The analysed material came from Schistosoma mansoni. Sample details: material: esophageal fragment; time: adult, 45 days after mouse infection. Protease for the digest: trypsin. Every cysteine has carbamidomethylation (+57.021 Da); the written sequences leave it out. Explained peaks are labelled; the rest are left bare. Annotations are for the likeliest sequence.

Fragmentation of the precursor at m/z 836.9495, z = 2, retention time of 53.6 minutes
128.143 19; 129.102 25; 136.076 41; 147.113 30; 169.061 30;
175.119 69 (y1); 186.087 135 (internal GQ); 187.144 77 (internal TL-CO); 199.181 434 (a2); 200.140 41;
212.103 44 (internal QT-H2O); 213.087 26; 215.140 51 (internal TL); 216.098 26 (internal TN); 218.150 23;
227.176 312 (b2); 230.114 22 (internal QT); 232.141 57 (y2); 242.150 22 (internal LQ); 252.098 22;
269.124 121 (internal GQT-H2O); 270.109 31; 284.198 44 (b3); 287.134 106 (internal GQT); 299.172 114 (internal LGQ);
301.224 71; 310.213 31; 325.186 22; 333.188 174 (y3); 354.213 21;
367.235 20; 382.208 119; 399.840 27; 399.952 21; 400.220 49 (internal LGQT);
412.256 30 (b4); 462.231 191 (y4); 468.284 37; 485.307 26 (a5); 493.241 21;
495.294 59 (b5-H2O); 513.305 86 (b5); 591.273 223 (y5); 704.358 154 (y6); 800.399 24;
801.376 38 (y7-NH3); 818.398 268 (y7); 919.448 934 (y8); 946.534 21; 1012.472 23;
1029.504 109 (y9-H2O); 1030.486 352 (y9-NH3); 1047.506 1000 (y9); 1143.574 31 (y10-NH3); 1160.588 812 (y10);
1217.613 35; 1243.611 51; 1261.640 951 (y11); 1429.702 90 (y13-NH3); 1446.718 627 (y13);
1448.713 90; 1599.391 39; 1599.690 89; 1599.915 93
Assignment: ILGQTLQTNLEETGR (99%)
Mods: none; Precursor mass error: +3.2 ppm; Intensity explained: 87%; Backbone bonds with an ion: 13 of 14